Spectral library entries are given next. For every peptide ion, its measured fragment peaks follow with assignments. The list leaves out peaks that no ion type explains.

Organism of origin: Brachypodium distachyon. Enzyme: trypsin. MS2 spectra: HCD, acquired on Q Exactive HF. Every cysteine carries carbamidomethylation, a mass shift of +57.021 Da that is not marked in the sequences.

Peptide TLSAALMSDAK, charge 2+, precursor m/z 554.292
[
129.1026: 15.7 = y1-H2O
130.0865: 4.8 = y1-NH3
131.0818: 3.3 = internal SA-CO
147.1126: 8.2 = y1
157.1335: 3.4 = internal AL-CO
159.0764: 6.8 = internal SA
185.1284: 4.3 = internal AL
187.1441: 100.0 = a2
200.1398: 2.4 = y2-H2O
201.1228: 3.1 = y2-NH3
215.1391: 24.0 = b2
218.1501: 8.3 = y2
230.1137: 5.8 = internal SAA
256.1666: 2.9 = internal AAL
272.1618: 2.3 = internal LSA
284.1631: 4.0 = b3-H2O
302.1711: 3.4 = b3
333.1781: 2.5 = y3
343.1982: 5.3 = internal LSAA
355.1980: 2.4 = b4-H2O
420.2085: 7.8 = y4
426.2357: 2.5 = b5-H2O
551.2503: 10.4 = y5
664.3326: 9.1 = y6
735.3707: 11.1 = y7
806.4099: 6.0 = y8
893.4409: 32.0 = y9
]
Probability correct: 0.99

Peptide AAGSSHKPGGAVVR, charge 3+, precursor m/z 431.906
[
110.0717: 19.8 = imm(H)
115.0869: 79.7 = a2
129.0655: 6.9 = internal AG
143.0815: 49.6 = b2
158.0922: 22.3 = y1-NH3
175.1196: 21.8 = y1
186.0873: 8.1 = internal GGA
200.1027: 5.3 = b3
225.0980: 16.3 = internal SH
266.1596: 20.8 = internal HK
328.1935: 4.9 = y7++
369.1499: 12.8 = internal GSSH
373.2569: 4.2 = y3
558.3371: 11.0 = y6
576.3145: 11.6 = y12++
611.8342: 6.3 = y13++
655.3892: 100.0 = y7
783.4763: 11.0 = y8
]
Probability correct: 0.99

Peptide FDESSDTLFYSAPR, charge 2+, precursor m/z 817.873
[
120.0810: 100.0 = imm(F)
136.0756: 46.3 = imm(Y)
159.0780: 5.5 = internal SA
175.1191: 29.0 = y1
187.1446: 6.5 = internal TL-CO
215.1387: 7.1 = internal TL
235.1072: 42.0 = a2
245.0756: 18.4 = internal DE
255.1451: 15.1 = y2-NH3
263.1027: 82.1 = b2
272.1718: 36.6 = y2
314.0969: 7.5 = internal DES-H2O
332.1102: 11.7 = internal DES
343.2082: 28.5 = y3
364.1508: 8.7 = a3
392.1453: 19.7 = b3
430.2409: 51.5 = y4
461.1674: 6.3 = b4-H2O
479.1744: 5.9 = b4
593.3040: 55.3 = y5
740.3716: 74.9 = y6
853.4564: 35.7 = y7
954.5037: 41.9 = y8
1069.5288: 27.9 = y9
1156.5603: 41.4 = y10
1243.5990: 35.5 = y11
1372.6334: 16.4 = y12
1487.6598: 10.5 = y13
]
Probability correct: 0.99

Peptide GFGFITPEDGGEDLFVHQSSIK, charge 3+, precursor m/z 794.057
[
120.0810: 100.0 = imm(F)
129.1026: 33.1 = y1-H2O
130.0867: 11.7 = y1-NH3
147.1129: 23.4 = y1
171.1128: 10.4 = internal TP-CO
177.1023: 69.9 = a2
199.1079: 23.9 = internal TP
205.0971: 52.1 = b2
215.1387: 17.8 = internal IT
227.1026: 34.1 = internal PE
233.1652: 9.4 = internal FI-CO
260.1971: 8.4 = y2
261.1588: 6.8 = internal FI
262.1184: 62.1 = b3
318.1818: 9.6 = internal GFI
342.1286: 16.3 = internal PED
381.1915: 45.8 = a4
409.1837: 29.2 = b4
419.2274: 9.3 = internal GFIT
434.2612: 17.5 = y4
562.3233: 15.8 = y5
585.2175: 8.2 = internal PEDGGE
605.3089: 9.4 = b6-H2O
699.3792: 35.1 = y6
708.8568: 6.4 = y13++
766.3698: 8.1 = y14++
798.4480: 17.9 = y7
879.4183: 53.2 = y16++
929.9352: 19.8 = y17++
945.5207: 16.6 = y8
1173.6172: 6.5 = y10
1416.6936: 9.7 = y13
1531.7113: 7.7 = y14
1532.7081: 8.2 = y14 isotope
]
Probability correct: 0.99